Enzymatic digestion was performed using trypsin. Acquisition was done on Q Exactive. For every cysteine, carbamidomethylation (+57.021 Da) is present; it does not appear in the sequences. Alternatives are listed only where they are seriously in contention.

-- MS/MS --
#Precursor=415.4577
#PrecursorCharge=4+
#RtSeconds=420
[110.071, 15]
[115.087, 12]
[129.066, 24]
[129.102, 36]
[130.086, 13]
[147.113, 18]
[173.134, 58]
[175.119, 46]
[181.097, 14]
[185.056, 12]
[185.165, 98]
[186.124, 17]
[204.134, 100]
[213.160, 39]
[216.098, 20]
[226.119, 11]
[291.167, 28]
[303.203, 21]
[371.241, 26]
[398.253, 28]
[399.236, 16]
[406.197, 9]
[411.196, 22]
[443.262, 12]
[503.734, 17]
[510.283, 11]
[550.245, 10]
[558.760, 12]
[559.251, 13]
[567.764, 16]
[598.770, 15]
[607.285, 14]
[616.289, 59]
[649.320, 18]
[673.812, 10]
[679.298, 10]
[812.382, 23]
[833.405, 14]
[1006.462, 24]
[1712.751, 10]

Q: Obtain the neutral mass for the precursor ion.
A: It comes to 1657.802 Da, via (m/z − 1.00728) × 4.

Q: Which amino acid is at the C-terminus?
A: K = lysine.

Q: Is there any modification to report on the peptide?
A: Nope.

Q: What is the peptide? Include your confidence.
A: VITNPQGHYDKDSGK [very high, 99%]

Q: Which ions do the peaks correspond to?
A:
110.071: imm(H)
129.102: y1-H2O
130.086: y1-NH3
147.113: y1
185.165: a2
186.124: y2-H2O
204.134: y2
213.160: b2
216.098: internal-TN
226.119: internal-PQ
291.167: y3
406.197: y4
411.196: y11(3+)
503.734: y9(2+)
558.760: y10-H2O(2+)
559.251: y10-NH3(2+)
567.764: y10(2+)
607.285: y11-H2O(2+)
616.289: y11(2+)
649.320: y6
812.382: y7
1006.462: y9